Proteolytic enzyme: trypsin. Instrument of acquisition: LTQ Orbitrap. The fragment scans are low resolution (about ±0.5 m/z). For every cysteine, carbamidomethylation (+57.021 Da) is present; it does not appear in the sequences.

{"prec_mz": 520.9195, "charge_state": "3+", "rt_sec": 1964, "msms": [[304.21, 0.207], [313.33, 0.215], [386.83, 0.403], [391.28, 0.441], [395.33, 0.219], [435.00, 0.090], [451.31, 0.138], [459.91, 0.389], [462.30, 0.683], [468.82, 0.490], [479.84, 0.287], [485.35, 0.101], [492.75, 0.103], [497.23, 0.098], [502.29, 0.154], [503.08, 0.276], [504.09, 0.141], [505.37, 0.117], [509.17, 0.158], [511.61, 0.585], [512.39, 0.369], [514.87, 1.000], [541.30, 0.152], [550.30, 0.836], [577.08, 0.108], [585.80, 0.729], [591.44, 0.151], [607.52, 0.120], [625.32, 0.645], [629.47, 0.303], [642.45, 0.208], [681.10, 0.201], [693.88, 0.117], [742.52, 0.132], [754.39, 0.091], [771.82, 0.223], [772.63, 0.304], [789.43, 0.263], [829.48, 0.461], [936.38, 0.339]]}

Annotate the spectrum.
{"304.21": "y2", "391.28": "y3", "462.30": "y4", "625.32": "y5", "386.83": "y6++", "681.10": "y11++", "642.45": "b6", "789.43": "b7", "395.33": "b7++", "936.38": "b8", "468.82": "b8++", "550.30": "b9++", "585.80": "b10++", "629.47": "b11++", "693.88": "b12++", "754.39": "y6-H2O", "451.31": "y7-H2O++", "459.91": "b8-H2O++", "541.30": "b9-H2O++", "514.87": "parent-H2O+++"}

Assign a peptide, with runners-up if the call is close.
TVNQQAFFYASER, 0.99

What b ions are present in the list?
b6, b7, b8, b9, b10, b11 and b12.

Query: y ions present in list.
y2, y3, y4, y5, y6 and y11.